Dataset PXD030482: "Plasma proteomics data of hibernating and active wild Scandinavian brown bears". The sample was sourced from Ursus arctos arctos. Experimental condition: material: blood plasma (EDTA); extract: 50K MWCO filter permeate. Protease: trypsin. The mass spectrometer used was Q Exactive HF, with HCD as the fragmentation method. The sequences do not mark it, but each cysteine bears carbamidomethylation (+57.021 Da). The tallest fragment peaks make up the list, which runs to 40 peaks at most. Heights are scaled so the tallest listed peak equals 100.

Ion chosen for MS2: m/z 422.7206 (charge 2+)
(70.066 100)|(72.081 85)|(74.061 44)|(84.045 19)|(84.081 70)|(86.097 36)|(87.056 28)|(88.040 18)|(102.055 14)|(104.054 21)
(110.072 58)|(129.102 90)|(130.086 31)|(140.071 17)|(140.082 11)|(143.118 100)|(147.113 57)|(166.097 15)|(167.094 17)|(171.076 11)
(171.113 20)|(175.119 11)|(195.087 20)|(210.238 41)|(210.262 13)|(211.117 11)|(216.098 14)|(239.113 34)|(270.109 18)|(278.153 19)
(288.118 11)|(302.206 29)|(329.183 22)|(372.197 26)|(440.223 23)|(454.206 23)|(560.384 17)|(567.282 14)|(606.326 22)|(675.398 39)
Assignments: 147.113 y1, 278.153 y2, 606.326 y5, 372.197 y6++, 239.113 b2, 454.206 b4, 567.282 b5, 129.102 y1-H2O, 130.086 y1-NH3, 74.061 a1, 211.117 a2, 329.183 int(SQI), 84.045 immonium Q-NH3, 84.081 immonium K-NH3, 86.097 immonium L/I, 104.054 immonium M, 110.072 immonium H
Proposed sequence: THSQIMK
Estimated confidence: 95%
Monoisotopic mass: 843.4273 Da
Precursor error: -0.7 ppm
Explained intensity: 47%
Neutral mass: 843.427 Da
Specificity: one end was not made by the enzyme